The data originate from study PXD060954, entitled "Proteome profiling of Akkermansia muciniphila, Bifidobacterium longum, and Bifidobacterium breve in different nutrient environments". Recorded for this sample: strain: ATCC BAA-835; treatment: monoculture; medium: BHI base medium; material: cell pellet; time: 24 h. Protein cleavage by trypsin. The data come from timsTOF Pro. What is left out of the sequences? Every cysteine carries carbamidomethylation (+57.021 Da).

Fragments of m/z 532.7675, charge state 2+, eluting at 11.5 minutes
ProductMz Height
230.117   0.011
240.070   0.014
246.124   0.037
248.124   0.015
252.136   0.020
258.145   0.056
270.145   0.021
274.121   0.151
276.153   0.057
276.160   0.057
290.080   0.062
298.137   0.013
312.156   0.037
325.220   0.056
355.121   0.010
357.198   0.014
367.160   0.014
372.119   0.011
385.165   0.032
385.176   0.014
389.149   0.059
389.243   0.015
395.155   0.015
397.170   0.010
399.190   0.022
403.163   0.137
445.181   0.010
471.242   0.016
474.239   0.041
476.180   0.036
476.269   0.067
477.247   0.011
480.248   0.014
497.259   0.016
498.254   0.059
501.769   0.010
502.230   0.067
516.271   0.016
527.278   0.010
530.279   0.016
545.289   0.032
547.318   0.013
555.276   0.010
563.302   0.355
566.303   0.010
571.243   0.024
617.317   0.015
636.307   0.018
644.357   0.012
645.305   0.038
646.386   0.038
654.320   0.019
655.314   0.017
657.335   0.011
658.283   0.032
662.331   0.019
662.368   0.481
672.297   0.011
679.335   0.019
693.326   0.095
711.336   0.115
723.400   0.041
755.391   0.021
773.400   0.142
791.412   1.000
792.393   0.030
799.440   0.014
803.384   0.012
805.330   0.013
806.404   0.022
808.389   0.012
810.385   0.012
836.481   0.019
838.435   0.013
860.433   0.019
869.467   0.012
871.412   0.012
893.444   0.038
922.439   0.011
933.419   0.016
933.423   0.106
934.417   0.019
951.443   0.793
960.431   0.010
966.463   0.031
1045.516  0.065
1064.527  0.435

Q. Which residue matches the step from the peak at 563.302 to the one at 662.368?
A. The distance between the peaks is 99.066, which fits the residue mass of valine (V), 99.068.

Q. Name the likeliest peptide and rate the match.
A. LCEVSSLEK
Conf.: secure

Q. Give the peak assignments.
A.
mz,ion
246.124,a2
258.145,y2-H2O
274.121,b2
276.153,y2
290.080,CE internal
389.149,CEV internal
403.163,b3
474.239,a4
476.180,CEVS internal
476.269,y4
502.230,b4
545.289,y5-H2O
563.302,y5
644.357,y6-H2O
658.283,b6-H2O
662.368,y6
773.400,y7-H2O
791.412,y7
933.423,y8-H2O
934.417,y8-NH3
951.443,y8
1064.527,p

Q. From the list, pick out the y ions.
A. y2, y4, y5, y6, y7 and y8.

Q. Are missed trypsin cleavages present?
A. No missed cleavages.